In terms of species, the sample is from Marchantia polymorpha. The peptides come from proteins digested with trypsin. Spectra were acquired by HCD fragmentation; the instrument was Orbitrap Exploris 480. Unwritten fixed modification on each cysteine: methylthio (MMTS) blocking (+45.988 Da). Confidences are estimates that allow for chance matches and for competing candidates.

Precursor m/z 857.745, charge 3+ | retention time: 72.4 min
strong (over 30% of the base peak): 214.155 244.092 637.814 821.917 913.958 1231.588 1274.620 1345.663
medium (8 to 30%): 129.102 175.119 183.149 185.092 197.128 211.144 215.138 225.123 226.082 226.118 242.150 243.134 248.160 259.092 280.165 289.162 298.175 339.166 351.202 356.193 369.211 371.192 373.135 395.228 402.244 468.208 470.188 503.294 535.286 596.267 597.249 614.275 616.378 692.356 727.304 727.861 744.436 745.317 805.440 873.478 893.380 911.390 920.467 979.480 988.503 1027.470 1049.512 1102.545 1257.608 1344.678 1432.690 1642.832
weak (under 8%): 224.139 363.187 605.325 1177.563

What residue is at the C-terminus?
K, lysine.

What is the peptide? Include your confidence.
- QLNEEMPSPLSAPQEDISNKDTK - 99%

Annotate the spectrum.
ion	m/z
y1-H2O	129.102
PL-CO internal	183.149
PS internal	185.092
PL internal	211.144
a2	214.155
b2-H2O	224.139
b2-NH3	225.123
NE-H2O internal	226.082
PQ internal	226.118
b2	242.150
NE internal	244.092
y2	248.160
EE internal	259.092
SPL-H2O internal	280.165
SPL internal	298.175
b3-NH3	339.166
b3	356.193
y3	363.187
PLSA internal	369.211
NEE internal	373.135
PSPL internal	395.228
b4-NH3	468.208
PQED internal	470.188
b5-H2O	596.267
b5-NH3	597.249
y5	605.325
b5	614.275
y11(2+)	637.814
y6	692.356
b6-H2O	727.304
b6	745.317
y7	805.440
y15(2+)	821.917
b8-H2O	911.390
y17(2+)	913.958
y8	920.467
y18(2+)	979.480
y9	1049.512
y10	1177.563
y11	1274.620
y12	1345.663
y13	1432.690
y15	1642.832
Probably mixed in: IEQLENDEQLTIGGR (2+), giving y1 175.119, b2 243.134, y3 289.162, b3 371.192, y4 402.244, y5 503.294, y6 616.378, y7 744.436, y8 873.478, y9 988.503, y10 1102.545, y11 1231.588, y12 1344.678